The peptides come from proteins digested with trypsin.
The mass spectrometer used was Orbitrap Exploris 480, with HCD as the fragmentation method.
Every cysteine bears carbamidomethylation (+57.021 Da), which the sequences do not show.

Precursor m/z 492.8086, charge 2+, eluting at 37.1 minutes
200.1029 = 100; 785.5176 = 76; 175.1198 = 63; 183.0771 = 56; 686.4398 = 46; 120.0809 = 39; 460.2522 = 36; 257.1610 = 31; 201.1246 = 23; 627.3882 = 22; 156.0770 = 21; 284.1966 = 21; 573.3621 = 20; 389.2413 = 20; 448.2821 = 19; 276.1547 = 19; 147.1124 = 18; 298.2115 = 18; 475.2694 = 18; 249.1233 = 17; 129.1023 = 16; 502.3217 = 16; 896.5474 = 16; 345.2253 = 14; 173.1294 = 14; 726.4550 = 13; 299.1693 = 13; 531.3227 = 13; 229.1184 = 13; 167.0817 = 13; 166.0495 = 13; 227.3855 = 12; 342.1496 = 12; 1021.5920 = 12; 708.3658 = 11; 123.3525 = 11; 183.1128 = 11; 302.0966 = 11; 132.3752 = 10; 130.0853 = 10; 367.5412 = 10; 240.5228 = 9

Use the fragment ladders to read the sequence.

The precursor at m/z 492.8086 with charge 2+ has a neutral mass of 983.603 Da.

Start at 19.018 (water plus a proton) and follow the y series from the C-terminus:
y1 147.1124: +128.0946 = K
y2 276.1547: +129.0423 = E
y3 389.2413: +113.0866 = L/I
y4 502.3217: +113.0804 = L/I
y5 573.3621: +71.0404 = A
y6 686.4398: +113.0777 = L/I
y7 785.5176: +99.0778 = V
From the end of the y ladder to the whole peptide (MH+): 199.09 = possibly A + Q

b series, reading in from the N-terminus, initial value a proton (1.007):
b2 200.1029: +199.0956 = possibly A + Q
b3 299.1693: +99.0664 = V

Partial sequence: [199.0956]VLALLEK. Leu and Ile weigh the same, so both are written L.

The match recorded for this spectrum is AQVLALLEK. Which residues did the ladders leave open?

AQ accounts for the 199.0956 gap (calc. 199.096).
Total: 983.602 Da calculated, 983.603 Da from the precursor.

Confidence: high
Fragment assignments:
- 147.1124: y1
- 276.1547: y2
- 389.2413: y3
- 502.3217: y4
- 573.3621: y5
- 686.4398: y6
- 785.5176: y7
- 200.1029: b2
- 299.1693: b3
- 129.1023: y1-H2O
- 130.0853: y1-NH3
- 896.5474: y8-NH3
- 448.2821: y8-H2O++
- 183.0771: b2-NH3
- 284.1966: int. VLA
- 298.2115: int. LAL